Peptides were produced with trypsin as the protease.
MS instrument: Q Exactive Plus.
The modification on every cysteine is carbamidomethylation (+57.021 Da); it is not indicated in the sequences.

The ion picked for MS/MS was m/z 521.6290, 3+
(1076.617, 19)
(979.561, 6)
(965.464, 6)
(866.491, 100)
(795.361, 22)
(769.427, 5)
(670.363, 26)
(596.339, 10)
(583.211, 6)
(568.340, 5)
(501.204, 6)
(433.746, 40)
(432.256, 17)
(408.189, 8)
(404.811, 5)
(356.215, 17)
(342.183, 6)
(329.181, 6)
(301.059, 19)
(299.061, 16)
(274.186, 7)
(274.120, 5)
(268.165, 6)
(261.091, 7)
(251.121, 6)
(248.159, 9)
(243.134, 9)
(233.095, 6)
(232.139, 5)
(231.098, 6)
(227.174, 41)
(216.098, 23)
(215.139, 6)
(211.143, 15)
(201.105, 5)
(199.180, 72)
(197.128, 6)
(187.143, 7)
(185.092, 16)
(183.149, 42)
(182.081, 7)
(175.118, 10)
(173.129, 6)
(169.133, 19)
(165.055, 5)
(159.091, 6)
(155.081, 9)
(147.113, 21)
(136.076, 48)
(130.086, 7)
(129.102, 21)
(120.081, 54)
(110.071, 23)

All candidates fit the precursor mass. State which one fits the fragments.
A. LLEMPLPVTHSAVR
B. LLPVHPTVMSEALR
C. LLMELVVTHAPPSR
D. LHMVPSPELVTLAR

Answer A: LLEMPLPVTHSAVR.

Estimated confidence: secure
Fragment ions:
110.071  imm(H)
169.133  int. PV-CO
175.118  y1
183.149  int. PL-CO
197.128  int. PV
199.180  a2
211.143  int. PL
215.139  int. LE-CO
227.174  b2
233.095  int. EM-CO
243.134  int. LE
261.091  int. EM
274.186  y2
342.183  int. MPL
356.215  b3
432.256  y4
433.746  y8++
670.363  y6
769.427  y7
866.491  y8
979.561  y9
1076.617  y10